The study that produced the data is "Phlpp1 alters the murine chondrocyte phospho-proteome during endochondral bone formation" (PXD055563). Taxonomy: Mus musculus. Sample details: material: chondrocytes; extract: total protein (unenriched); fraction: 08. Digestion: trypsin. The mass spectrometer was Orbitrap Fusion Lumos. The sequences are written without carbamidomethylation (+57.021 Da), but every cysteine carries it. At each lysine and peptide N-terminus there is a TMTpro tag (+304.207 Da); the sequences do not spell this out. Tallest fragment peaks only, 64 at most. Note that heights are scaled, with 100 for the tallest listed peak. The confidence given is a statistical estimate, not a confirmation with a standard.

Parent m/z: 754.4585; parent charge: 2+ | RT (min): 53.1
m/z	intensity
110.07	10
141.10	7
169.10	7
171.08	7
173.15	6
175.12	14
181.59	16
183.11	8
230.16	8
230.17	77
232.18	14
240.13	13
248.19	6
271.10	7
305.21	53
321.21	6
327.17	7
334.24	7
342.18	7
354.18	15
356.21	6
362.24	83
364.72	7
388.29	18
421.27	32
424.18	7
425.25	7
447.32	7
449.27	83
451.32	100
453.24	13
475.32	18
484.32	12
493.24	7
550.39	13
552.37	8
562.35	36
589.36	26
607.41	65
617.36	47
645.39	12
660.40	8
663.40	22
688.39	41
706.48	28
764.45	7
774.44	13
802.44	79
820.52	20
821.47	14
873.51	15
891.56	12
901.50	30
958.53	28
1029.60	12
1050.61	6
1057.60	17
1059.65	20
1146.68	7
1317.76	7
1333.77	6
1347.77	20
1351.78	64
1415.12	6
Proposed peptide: GSPAANVGVK, 99%
Modifications: only the fixed ones; Chemical formula: C54[13C]14H116N14[15N]4O19; Calculated mass: 1506.9015 Da; Precursor mass error: +0.6 ppm; Bonds covered: 8 of 9; Species: Bos taurus; Neutral mass: 1506.902 Da; Order taken from the database: P3-A4
Marked peaks:
141.10 → internal-PA-28
169.10 → internal-PA
240.13 → internal-PAA
305.21 → tag ion
327.17 → internal-SPAA
334.24 → a1
342.18 → internal-ANVG
354.18 → internal-PAAN
362.24 → b1
421.27 → a2
449.27 → b2
451.32 → y1
453.24 → internal-PAANV
550.39 → y2
589.36 → a4
607.41 → y3
617.36 → b4
660.40 → a5
688.39 → b5
706.48 → y4
774.44 → a6
802.44 → b6
820.52 → y5
873.51 → a7
891.56 → y6
901.50 → b7
958.53 → b8
1029.60 → a9
1057.60 → b9
1059.65 → y8
1146.68 → y9